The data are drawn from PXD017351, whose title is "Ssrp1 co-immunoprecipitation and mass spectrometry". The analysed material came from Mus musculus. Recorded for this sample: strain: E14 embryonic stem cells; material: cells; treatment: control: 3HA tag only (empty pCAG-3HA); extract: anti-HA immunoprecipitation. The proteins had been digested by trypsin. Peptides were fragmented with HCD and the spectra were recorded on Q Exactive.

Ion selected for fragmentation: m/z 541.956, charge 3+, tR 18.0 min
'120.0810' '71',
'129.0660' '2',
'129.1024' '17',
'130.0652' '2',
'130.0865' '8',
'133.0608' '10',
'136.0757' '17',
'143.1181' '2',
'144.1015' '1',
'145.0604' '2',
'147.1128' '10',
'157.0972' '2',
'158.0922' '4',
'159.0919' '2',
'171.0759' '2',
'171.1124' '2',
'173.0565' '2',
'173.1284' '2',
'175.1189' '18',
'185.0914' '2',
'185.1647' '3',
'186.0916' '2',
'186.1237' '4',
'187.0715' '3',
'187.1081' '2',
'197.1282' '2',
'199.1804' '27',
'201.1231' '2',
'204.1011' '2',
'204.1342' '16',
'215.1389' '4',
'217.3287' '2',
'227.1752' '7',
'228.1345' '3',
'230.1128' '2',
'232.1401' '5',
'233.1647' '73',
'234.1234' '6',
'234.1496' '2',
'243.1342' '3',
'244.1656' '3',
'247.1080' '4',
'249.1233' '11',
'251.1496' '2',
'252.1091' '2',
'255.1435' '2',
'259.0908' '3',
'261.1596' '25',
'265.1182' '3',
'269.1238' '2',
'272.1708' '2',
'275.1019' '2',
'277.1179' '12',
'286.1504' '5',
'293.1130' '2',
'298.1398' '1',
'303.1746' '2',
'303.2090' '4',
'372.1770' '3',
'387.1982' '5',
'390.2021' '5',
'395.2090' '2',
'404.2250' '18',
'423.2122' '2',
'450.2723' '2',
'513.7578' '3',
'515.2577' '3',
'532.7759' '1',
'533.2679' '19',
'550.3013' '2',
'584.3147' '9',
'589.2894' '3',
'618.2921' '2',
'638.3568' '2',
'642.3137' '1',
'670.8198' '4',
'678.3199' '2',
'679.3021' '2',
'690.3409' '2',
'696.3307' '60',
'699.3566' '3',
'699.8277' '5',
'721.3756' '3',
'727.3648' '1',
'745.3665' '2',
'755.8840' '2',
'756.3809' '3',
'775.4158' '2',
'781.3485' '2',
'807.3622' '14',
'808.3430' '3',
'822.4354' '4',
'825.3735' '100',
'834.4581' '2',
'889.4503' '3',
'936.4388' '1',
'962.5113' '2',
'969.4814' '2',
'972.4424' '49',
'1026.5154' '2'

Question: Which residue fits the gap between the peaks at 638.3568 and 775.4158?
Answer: Peak-to-peak difference 137.0590; matches histidine (H), residue mass 137.0589.

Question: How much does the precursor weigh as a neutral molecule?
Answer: The m/z less the proton mass (1.00728), all multiplied by 3, is 1622.846 Da.

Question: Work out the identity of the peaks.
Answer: {"147.11": "y1", "204.13": "y2", "450.27": "y4", "638.36": "y6", "775.42": "y7", "889.45": "y8", "1026.52": "y9", "513.76": "y9++", "699.36": "y12++", "755.88": "y13++", "227.18": "b2", "129.10": "y1-H2O", "130.09": "y1-NH3", "186.12": "y2-H2O", "187.11": "y2-NH3", "690.34": "y12-H2O++", "969.48": "b8-NH3", "199.18": "a2", "372.18": "int(LEE)", "120.08": "Imm-F"}

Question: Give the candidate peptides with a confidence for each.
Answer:
1) LLEEIHNHSTFVGK (99%)

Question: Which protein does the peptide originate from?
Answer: Gap junction gamma-1 protein (Gjc1, P28229), residues 9 to 22; it is shared, with other genes numbering 2.

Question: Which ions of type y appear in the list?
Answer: y1, y2, y4, y6, y7, y8, y9, y12 and y13.